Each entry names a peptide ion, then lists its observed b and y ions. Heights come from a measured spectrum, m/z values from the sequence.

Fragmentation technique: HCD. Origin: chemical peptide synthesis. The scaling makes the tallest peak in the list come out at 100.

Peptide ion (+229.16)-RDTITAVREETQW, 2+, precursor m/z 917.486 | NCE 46
mass=444.26;height=100 b6 2+,
mass=386.27;height=72 b1,
mass=501.30;height=47 b2,
mass=887.51;height=32 b6,
mass=493.80;height=28 b7 2+,
mass=816.48;height=26 b5,
mass=205.10;height=22 y1,
mass=986.58;height=22 b7,
mass=571.85;height=16 b8 2+,
mass=1119.54;height=12 y9,
mass=474.23;height=11 y7 2+,
mass=602.35;height=11 b3,
mass=1333.67;height=10 y11,
mass=333.16;height=7 y2,
mass=751.41;height=7 b11 2+,
mass=848.39;height=7 y6,
mass=1018.50;height=7 y8,
mass=700.89;height=5 b10 2+

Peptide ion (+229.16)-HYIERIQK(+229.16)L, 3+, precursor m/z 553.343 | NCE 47
mass=367.23;height=100 b1,
mass=530.29;height=64 b2,
mass=489.36;height=32 y2,
mass=617.42;height=27 y3,
mass=643.38;height=16 b3,
mass=730.50;height=16 y4,
mass=772.42;height=13 b4,
mass=184.12;height=9 b1 2+,
mass=646.40;height=9 y8 2+,
mass=464.76;height=8 b5 2+,
mass=132.10;height=5 y1,
mass=265.65;height=5 b2 2+,
mass=443.81;height=4 y5 2+,
mass=386.71;height=3 b4 2+

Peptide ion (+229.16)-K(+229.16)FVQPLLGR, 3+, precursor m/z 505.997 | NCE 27
mass=481.32;height=100 b4 2+,
mass=417.29;height=55 b3 2+,
mass=555.36;height=37 y5,
mass=586.38;height=28 b6 2+,
mass=175.12;height=25 y1,
mass=294.22;height=24 b1 2+,
mass=367.75;height=18 b2 2+,
mass=642.93;height=14 b7 2+,
mass=671.44;height=14 b8 2+,
mass=683.42;height=13 y6,
mass=929.56;height=6 y8,
mass=782.49;height=5 y7,
mass=232.14;height=4 y2,
mass=278.18;height=4 y5 2+,
mass=345.22;height=4 y3,
mass=529.84;height=4 b5 2+,
mass=458.31;height=2 y4,
mass=587.43;height=2 b1,
mass=961.62;height=2 b4

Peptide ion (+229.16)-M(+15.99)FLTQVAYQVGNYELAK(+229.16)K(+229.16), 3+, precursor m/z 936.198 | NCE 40
mass=866.46;height=100 b5,
mass=376.28;height=99 y1,
mass=1380.83;height=79 y8,
mass=804.57;height=70 y3,
mass=1036.57;height=61 b7,
mass=733.53;height=57 y2,
mass=917.65;height=56 y4,
mass=1046.70;height=46 y5,
mass=524.27;height=42 b2,
mass=1479.89;height=37 y9,
mass=637.36;height=36 b3,
mass=738.41;height=35 b4,
mass=1209.76;height=34 y6,
mass=377.21;height=32 b1,
mass=965.53;height=32 b6,
mass=690.92;height=28 y8 2+,
mass=740.45;height=25 y9 2+,
mass=459.33;height=20 y4 2+,
mass=605.38;height=20 y6 2+,
mass=1323.80;height=17 y7,
mass=662.41;height=16 y7 2+,
mass=886.01;height=16 y11 2+,
mass=523.85;height=15 y5 2+,
mass=1607.95;height=14 y10,
mass=921.53;height=13 y12 2+,
mass=1199.63;height=11 b8,
mass=402.79;height=10 y3 2+,
mass=971.06;height=9 y13 2+,
mass=367.27;height=8 y2 2+